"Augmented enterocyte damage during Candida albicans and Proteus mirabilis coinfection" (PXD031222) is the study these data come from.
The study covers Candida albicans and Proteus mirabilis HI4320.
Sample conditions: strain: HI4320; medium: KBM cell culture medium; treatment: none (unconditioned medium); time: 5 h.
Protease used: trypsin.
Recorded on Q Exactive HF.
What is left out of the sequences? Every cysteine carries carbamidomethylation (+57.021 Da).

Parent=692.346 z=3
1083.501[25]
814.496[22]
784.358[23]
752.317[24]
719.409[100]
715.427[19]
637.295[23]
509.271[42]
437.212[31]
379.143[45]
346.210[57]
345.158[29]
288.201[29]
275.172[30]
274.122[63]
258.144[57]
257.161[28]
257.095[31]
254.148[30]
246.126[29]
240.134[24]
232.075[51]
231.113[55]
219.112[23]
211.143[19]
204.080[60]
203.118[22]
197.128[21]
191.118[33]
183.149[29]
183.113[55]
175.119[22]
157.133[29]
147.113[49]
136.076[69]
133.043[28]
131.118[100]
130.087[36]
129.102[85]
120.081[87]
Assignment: ICAFIDAEHALDPIYAQK
P(correct): 90%
Could also be: none in contention
Mods: only the fixed ones; Cleavages seen: 7 of 17; Species: Proteus mirabilis; Measured neutral mass: 2074.016 Da
Annotation:
120.081: immonium F
129.102: y1-H2O
130.087: y1-NH3
133.043: immonium C(cam)
136.076: immonium Y
147.113: y1
246.126: a2
257.161: y2-H2O
258.144: y2-NH3
274.122: b2
275.172: y2
345.158: b3
346.210: y3
379.143: internal-CAF
437.212: internal-HALD
509.271: y4
719.409: y6